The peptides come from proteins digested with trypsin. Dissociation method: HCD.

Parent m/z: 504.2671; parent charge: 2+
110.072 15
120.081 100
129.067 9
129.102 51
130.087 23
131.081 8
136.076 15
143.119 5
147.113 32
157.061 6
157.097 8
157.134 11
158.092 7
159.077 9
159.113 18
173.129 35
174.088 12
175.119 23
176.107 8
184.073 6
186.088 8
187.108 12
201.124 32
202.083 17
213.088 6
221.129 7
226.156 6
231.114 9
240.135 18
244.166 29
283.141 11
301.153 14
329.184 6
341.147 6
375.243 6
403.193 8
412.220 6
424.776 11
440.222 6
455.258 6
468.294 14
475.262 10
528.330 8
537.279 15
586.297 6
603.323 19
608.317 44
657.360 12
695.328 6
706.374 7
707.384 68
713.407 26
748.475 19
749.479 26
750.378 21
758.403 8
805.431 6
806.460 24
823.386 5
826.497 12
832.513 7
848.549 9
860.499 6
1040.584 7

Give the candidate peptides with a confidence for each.
NSVVAFQSR (very strong)

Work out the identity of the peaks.
imm(F) 120.08
y6 707.38
y5 608.32
y7 806.46
y1 175.12
b2 202.08
y4 537.28
b3 301.15
a2 174.09
b3-H2O 283.14
y1-NH3 158.09
b2-H2O 184.07

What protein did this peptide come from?
Uncharacterized protein (CFC21_050910, A0A9R1G5F5), residues 144 to 152; it is shared, with other genes numbering 2.